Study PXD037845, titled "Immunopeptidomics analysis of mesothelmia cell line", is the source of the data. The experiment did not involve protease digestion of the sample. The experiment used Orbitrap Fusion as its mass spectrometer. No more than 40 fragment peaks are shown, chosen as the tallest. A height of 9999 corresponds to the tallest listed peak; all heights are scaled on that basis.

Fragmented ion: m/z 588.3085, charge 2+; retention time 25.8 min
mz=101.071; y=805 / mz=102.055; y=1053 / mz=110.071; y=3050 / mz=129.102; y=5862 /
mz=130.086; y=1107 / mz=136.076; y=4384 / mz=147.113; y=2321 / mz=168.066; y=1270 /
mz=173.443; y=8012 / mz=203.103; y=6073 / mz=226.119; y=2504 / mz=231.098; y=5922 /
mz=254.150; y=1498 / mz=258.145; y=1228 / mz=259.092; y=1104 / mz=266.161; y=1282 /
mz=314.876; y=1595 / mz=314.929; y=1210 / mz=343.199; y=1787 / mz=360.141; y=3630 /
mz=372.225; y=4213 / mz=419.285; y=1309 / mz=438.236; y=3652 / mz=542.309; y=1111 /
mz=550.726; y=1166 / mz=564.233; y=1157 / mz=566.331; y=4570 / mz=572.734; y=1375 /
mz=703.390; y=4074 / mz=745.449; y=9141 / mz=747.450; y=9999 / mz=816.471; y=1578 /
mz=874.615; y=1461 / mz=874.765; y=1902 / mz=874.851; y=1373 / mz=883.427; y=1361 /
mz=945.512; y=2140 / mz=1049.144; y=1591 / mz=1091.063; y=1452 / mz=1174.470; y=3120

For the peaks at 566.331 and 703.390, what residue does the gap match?
Observed 137.059, residue mass 137.059, matched to histidine (H).

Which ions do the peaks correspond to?
147.11 -> y1 +K | 438.24 -> y3 +YQ | 566.33 -> y4 +K | 703.39 -> y5 +H | 816.47 -> y6 +L | 945.51 -> y7 +E | 231.10 -> b2 +TE | 360.14 -> b3 +E | 129.10 -> y1-H2O | 130.09 -> y1-NH3 | 258.15 -> y2-NH3 | 883.43 -> b7-H2O | 203.10 -> a2 | 542.31 -> internal-LHKY | 101.07 -> imm Q | 102.06 -> imm E | 110.07 -> imm H | 136.08 -> imm Y

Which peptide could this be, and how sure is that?
#1 TEELHKYQK 99%

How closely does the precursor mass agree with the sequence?
The mass error is +3.6 ppm, as the calculated m/z is 588.3064.